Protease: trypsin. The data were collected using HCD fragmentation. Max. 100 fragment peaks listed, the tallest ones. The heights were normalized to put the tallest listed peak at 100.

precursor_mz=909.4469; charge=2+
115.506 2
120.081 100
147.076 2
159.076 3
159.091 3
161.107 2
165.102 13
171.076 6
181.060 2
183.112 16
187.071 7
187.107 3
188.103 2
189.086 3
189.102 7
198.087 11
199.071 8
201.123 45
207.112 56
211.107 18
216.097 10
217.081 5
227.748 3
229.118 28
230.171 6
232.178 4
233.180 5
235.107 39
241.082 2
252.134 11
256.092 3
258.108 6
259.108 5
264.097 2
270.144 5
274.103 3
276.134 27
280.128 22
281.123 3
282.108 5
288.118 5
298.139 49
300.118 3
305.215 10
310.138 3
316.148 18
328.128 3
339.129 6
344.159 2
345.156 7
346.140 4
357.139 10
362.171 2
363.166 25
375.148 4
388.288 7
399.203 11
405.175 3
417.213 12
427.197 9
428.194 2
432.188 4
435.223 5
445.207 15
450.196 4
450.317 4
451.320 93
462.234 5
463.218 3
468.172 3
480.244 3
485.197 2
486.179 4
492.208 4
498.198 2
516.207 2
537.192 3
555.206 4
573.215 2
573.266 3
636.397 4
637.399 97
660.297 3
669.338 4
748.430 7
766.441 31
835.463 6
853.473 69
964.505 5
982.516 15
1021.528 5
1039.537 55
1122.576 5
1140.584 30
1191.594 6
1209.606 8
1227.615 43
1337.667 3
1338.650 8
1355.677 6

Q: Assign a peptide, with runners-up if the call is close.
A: EVSFQSTGESEWK[+304.2071] [99%]

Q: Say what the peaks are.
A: 120.081 imm F, 159.076 int. TG, 159.091 imm W, 171.076 int. ST-H2O, 187.071 int. GE, 187.107 int. VS, 188.103 int. QS-CO, 189.086 int. ST, 198.087 int. QS-H2O, 199.071 int. ES-H2O, 201.123 a2, 207.112 int. SF-CO, 211.107 b2-H2O, 216.097 int. QS, 217.081 int. ES, 229.118 b2, 235.107 int. SF, 256.092 int. GES-H2O, 274.103 int. GES, 276.134 int. FQ, 288.118 int. TGE, 298.139 b3-H2O, 305.215 intact tag, 316.148 b3, 345.156 int. SFQ-H2O, 363.166 int. SFQ, 375.148 int. STGE, 435.223 a4, 445.207 b4-H2O, 450.196 int. SFQS, 451.320 y1, 462.234 int. VSFQ, 463.218 b4, 573.266 b5-H2O, 637.399 y2, 660.297 b6-H2O, 669.338 y9-H2O++, 748.430 y3-H2O, 766.441 y3, 835.463 y4-H2O, 853.473 y4, 964.505 y5-H2O, 982.516 y5, 1021.528 y6-H2O, 1039.537 y6, 1122.576 y7-H2O, 1140.584 y7, 1209.606 y8-H2O, 1227.615 y8, 1337.667 y9-H2O, 1338.650 y9-NH3, 1355.677 y9

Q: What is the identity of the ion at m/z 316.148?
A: The annotation at m/z 316.148 is b3, which stands for the first 3 residues (EVS), charge 1+.

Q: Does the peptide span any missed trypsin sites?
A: Count: 0.

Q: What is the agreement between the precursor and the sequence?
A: Using the theoretical m/z of 909.4475, one obtains an error of -0.6 ppm.

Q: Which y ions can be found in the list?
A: y1, y2, y3, y4, y5, y6, y7, y8 and y9.